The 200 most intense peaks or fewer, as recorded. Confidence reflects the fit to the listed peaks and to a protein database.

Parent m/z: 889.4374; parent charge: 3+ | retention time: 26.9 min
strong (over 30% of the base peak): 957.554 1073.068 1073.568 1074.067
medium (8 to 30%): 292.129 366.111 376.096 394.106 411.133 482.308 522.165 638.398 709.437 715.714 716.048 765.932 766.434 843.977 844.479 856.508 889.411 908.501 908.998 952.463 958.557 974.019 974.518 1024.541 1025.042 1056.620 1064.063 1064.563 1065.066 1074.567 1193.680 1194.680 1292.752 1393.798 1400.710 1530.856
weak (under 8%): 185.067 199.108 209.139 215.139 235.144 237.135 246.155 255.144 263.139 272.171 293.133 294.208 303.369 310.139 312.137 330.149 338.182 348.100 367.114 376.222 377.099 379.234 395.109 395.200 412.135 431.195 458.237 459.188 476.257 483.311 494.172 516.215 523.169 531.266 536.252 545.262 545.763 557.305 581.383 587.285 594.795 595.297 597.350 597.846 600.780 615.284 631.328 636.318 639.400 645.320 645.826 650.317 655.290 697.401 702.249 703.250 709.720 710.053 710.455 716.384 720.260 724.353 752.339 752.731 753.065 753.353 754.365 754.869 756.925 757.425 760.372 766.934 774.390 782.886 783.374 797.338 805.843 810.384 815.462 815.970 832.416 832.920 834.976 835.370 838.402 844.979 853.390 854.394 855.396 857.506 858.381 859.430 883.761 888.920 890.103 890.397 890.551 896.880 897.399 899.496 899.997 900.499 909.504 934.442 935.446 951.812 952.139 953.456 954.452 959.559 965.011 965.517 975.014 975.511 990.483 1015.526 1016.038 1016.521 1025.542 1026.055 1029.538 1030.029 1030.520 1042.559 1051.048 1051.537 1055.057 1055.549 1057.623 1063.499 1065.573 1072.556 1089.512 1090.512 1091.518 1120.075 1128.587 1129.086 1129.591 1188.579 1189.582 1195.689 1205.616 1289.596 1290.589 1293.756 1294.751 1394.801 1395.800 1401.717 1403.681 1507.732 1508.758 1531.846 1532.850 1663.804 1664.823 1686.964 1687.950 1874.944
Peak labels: y2 (272.17) | y4 (482.31) | y5 (581.38) | y6 (638.40) | y7 (709.44) | y8 (856.51) | y9 (957.55) | y10 (1056.62) | y11 (1193.68) | y11 2+ (597.35) | y12 (1292.75) | y13 (1393.80) | y13 2+ (697.40) | y14 (1530.86) | y14 2+ (765.93) | y15 2+ (815.46) | y16 (1686.96) | y16 2+ (843.98) | y17 2+ (908.50) | y18 2+ (974.02) | y19 2+ (1024.54) | y20 2+ (1073.07) | y21 2+ (1128.59) | y21 3+ (752.73) | b3 (411.13) | b4 (522.17) | b6 (720.26) | b14 2+ (805.84) | y2-NH3 (255.14) | y14-H2O 2+ (756.93) | y16-H2O 2+ (834.98) | y17-H2O 2+ (899.50) | y18-H2O 2+ (965.01) | y18-NH3 2+ (965.52) | y19-H2O 2+ (1015.53) | y20-H2O 2+ (1064.06) | y20-NH3 2+ (1064.56) | y21-NH3 2+ (1120.08) | b6-H2O (702.25) | b14-NH3 2+ (797.34) | a4 (494.17) | p-NH3 3+ (883.76) | internal-PT (199.11) | internal-VH-CO (209.14) | internal-VH (237.14) | internal-Q(-nh3)PT-H2O (292.13) | internal-Q(-nh3)PT (310.14) | internal-PTM-H2O (312.14) | internal-PTM (330.15) | internal-VHT (338.18) | internal-SYQ(-nh3)P (459.19) | internal-PTMEG (516.22) | internal-PTMEGV (615.28) | internal-Q(-nh3)PT-H2O iso1 (293.13) | b3 iso1 (412.14) | y4 iso1 (483.31) | b4 iso1 (523.17) | y11 2+ iso1 (597.85) | y6 iso1 (639.40) | b6-H2O iso1 (703.25) | y21 3+ iso1 (753.07) | y14-H2O 2+ iso1 (757.43) | y14 2+ iso1 (766.43) | y14 2+ iso2 (766.93) | y15 2+ iso1 (815.97) | y16 2+ iso1 (844.48) | y16 2+ iso2 (844.98) | y8 iso1 (857.51) | y17-H2O 2+ iso1 (900.00) | y17-H2O 2+ iso2 (900.50) | y17 2+ iso1 (909.00) | y17 2+ iso2 (909.50) | y9 iso1 (958.56) | y9 iso2 (959.56) | y18 2+ iso1 (974.52) | y18 2+ iso2 (975.01) | y18 2+ iso3 (975.51) | y19 2+ iso1 (1025.04) | y19 2+ iso2 (1025.54) | y10 iso1 (1057.62) | y20-NH3 2+ iso1 (1065.07) | y20-NH3 2+ iso2 (1065.57) | y20 2+ iso1 (1073.57) | y20 2+ iso2 (1074.07) | y20 2+ iso3 (1074.57) | y21 2+ iso1 (1129.09) | y21 2+ iso2 (1129.59) | y11 iso1 (1194.68) | y11 iso2 (1195.69) | y12 iso1 (1293.76) | y12 iso2 (1294.75) | y13 iso1 (1394.80) | y13 iso2 (1395.80) | y14 iso1 (1531.85) | y14 iso2 (1532.85)
Ranked matches:
1. C(cam)SYQ(-nh3)PTMEGVHTVHVTFAGVPIPR (favoured)
Measured neutral mass: 2665.290 Da

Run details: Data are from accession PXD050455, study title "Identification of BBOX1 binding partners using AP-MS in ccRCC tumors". Species sampled: Homo sapiens. Tumor lysates were ultracentrifuged and about 60 mg protein was immunoprecipitated with HA-agarose. Eluates in 8M urea were TCA-precipitated, reduced, alkylated, trypsin-digested and C18-desalted. Technical duplicates were run on Easy nLC 1200 with Q Exactive HF. Sample conditions: material: cell-derived xenograft tumor; extract: HA-agarose immunoprecipitate, tryptic digest. Digested with trypsin. The measurements used Q Exactive HF as the mass spectrometer and HCD for fragmentation.